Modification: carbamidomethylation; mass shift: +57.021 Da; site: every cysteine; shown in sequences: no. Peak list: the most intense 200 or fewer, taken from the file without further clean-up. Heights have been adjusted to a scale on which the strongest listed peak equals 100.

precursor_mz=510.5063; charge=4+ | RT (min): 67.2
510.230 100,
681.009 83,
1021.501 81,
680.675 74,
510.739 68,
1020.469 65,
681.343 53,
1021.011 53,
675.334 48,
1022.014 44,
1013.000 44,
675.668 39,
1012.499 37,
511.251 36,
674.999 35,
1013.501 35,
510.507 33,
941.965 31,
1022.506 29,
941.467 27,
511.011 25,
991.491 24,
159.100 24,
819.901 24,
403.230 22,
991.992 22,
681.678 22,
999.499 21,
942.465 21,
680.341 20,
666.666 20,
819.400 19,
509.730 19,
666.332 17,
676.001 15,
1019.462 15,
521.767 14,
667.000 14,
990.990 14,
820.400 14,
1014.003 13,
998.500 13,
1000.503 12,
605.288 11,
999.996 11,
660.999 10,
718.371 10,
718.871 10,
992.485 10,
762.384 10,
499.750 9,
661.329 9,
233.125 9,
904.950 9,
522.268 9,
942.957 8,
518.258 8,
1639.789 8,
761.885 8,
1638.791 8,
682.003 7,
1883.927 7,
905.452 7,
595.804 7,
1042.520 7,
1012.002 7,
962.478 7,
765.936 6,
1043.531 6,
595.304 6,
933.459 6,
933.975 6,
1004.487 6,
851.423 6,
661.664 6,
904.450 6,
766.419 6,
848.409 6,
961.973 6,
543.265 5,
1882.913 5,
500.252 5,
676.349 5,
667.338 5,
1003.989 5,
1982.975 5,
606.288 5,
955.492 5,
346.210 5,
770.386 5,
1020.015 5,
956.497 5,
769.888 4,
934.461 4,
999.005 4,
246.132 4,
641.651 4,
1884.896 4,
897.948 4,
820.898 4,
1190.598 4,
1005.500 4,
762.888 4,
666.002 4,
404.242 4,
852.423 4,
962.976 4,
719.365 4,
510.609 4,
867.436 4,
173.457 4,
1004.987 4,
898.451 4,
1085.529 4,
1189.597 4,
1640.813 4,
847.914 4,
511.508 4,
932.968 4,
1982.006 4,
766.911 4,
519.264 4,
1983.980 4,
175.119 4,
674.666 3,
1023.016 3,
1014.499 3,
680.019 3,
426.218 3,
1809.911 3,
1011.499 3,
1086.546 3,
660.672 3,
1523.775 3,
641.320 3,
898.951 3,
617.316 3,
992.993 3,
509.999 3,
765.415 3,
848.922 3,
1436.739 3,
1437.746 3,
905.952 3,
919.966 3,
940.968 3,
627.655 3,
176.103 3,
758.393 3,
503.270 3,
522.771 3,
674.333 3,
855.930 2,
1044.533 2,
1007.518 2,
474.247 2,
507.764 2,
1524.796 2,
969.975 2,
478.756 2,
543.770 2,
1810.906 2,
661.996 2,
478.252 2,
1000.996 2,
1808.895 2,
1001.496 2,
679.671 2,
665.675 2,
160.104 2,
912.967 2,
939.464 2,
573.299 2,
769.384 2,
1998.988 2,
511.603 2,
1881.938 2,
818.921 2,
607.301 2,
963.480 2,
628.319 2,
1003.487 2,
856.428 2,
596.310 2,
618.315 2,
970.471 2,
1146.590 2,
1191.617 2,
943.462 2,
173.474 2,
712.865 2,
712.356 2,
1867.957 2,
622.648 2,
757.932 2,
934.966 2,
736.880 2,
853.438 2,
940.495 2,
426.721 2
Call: TGGIGDSRPPSFHPNVASSR
Estimated confidence: 0.99
Other candidates: none
Mods: none
Molecular formula: C86H135N29O29
Monoisotopic mass: 2037.9980 Da
Matched intensity: 28%
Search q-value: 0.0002
Species: Mus musculus
Stretches of unproven order: R8-P10, H13-P14, A17-S18
Labelled peaks: 175.119 y1, 159.100 z1, 246.132 z2, 503.270 z5, 617.316 z6, 851.423 z8, 426.218 z8^2, 499.750 z9^2, 1085.529 z10, 543.265 z10^2, 718.371 z13^2, 761.885 z14^2, 819.400 z15^2, 847.914 z16^2, 904.450 z17^2, 932.968 z18^2, 641.320 z19^3, 176.103 c2, 233.125 c3, 346.210 c4, 403.230 c5, 518.258 c6, 605.288 c7, 955.492 c10, 478.252 c10^2, 1042.520 c11, 521.767 c11^2, 1189.597 c12, 595.304 c12^2, 712.356 c14^2, 769.384 c15^2, 818.921 c16^2, 897.948 c18^2, 1881.938 c19, 941.467 c19^2, 999.499 z9+H, 1436.739 z13+H, 1523.775 z14+H, 1638.791 z15+H, 510.507 parent^4, 680.341 parent^3, 160.104 z1 iso1, 426.721 z8^2 iso1, 478.756 c10^2 iso1, 500.252 z9^2 iso1, 519.264 c6 iso1, 522.268 c11^2 iso1, 522.771 c11^2 iso2, 543.770 z10^2 iso1, 595.804 c12^2 iso1, 596.310 c12^2 iso2, 606.288 c7 iso1, 618.315 z6 iso1, 641.651 z19^3 iso1, 718.871 z13^2 iso1, 762.384 z14^2 iso1, 762.888 z14^2 iso2, 819.901 z15^2 iso1, 820.400 z15^2 iso2, 820.898 z15^2 iso3, 848.409 z16^2 iso1, 852.423 z8 iso1, 898.451 c18^2 iso1, 898.951 c18^2 iso2, 904.950 z17^2 iso1, 905.452 z17^2 iso2, 905.952 z17^2 iso3, 941.965 c19^2 iso1, 942.465 c19^2 iso2, 956.497 c10 iso1, 1000.503 z9+H iso1, 1043.531 c11 iso1, 1044.533 c11 iso2, 1190.598 c12 iso1, 1437.746 z13+H iso1, 1639.789 z15+H iso1

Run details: The sample was prepared from Mus musculus. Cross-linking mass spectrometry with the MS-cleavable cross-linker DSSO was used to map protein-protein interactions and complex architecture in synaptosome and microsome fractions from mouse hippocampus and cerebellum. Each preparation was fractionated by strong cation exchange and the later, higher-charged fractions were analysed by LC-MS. Synaptosomes/microsomes isolated by sucrose-gradient centrifugation, cross-linked with 1 mM DSSO, reduced, alkylated, Lys-C/trypsin digested, SCX fractionated; C18 reversed-phase LC on Orbitrap with CID-MS2-MS3-ETD-MS2 acquisition. The sample: run type: fraction series; strain: C57BL/6; material: hippocampus; extract: synaptosome fraction; treatment: DSSO cross-linking; fraction: SCX fraction 18. The digesting enzyme was trypsin. Spectra were acquired by ETD fragmentation; the instrument was LTQ Orbitrap Elite.